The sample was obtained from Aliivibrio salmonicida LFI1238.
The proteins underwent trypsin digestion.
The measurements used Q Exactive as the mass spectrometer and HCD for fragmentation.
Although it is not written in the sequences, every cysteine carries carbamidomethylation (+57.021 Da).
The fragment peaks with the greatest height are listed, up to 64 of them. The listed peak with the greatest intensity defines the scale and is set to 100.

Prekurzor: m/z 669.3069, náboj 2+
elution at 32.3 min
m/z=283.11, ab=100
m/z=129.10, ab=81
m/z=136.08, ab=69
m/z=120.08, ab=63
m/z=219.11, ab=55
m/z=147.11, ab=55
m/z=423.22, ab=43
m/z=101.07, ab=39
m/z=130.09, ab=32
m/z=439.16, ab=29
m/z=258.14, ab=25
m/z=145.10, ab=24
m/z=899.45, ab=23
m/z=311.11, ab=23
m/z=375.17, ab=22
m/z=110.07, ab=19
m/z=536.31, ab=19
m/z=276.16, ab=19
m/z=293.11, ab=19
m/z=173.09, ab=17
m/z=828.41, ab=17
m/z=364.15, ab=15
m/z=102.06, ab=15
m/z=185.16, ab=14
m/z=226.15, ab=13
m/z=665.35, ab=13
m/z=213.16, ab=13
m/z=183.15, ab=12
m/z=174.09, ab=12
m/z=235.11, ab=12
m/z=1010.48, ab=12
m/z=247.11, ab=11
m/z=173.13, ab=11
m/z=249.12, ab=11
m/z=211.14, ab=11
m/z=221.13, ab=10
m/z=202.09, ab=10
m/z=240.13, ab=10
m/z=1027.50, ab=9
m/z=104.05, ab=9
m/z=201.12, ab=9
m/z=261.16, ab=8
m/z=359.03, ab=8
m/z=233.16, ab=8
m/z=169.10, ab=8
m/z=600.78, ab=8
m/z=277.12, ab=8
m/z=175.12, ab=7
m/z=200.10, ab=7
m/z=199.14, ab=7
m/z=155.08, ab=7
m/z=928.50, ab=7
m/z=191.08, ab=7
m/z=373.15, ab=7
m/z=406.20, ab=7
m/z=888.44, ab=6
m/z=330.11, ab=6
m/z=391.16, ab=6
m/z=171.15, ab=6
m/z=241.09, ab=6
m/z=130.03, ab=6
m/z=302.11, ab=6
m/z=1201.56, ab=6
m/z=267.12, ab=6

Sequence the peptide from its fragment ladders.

The uncharged mass of the precursor at m/z 669.3069 (2+) is 1336.599 Da.

y series from the C-terminal end, starting value H2O + H+ (19.018):
y1 147.11: +128.09 = K
y2 276.16: +129.05 = E
y3 423.22: +147.06 = F
y4 536.31: +113.09 = L/I
y5 665.35: +129.04 = E
y6 828.41: +163.06 = Y
y7 899.45: +71.04 = A
y8 1027.50: +128.05 = Q
From the last y ion up to MH+: 310.11 = a gap consistent with M(+15.99) + Y

b ladder from the N-terminus, baseline proton = 1.007:
b2 311.11: +310.10 = a gap consistent with M(+15.99) + Y
b3 439.16: +128.05 = Q

What the steps support is [310.10]QAYELFEK; they leave the rest open. Mass does not tell L from I, so L stands for either.

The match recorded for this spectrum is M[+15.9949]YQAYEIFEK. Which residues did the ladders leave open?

310.10 = M[+15.9949]Y (calculated 310.099)
Total: 1336.601 Da calculated, 1336.599 Da from the precursor.

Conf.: 99%
Assigned peaks:
* 101.07 = imm Q
* 102.06 = imm E
* 104.05 = imm M
* 120.08 = imm F
* 129.10 = y1-H2O
* 130.09 = y1-NH3
* 136.08 = imm Y
* 147.11 = y1
* 200.10 = internal QA
* 233.16 = internal IF-CO
* 235.11 = internal AY
* 247.11 = b2-CH4SO
* 249.12 = internal FE-CO
* 258.14 = y2-H2O
* 261.16 = internal IF
* 276.16 = y2
* 277.12 = internal FE
* 283.11 = a2
* 293.11 = internal YE
* 311.11 = b2
* 364.15 = internal AYE
* 375.17 = b3-CH4SO
* 406.20 = y3-NH3
* 423.22 = y3
* 439.16 = b3
* 536.31 = y4
* 665.35 = y5
* 828.41 = y6
* 899.45 = y7
* 1010.48 = y8-NH3
* 1027.50 = y8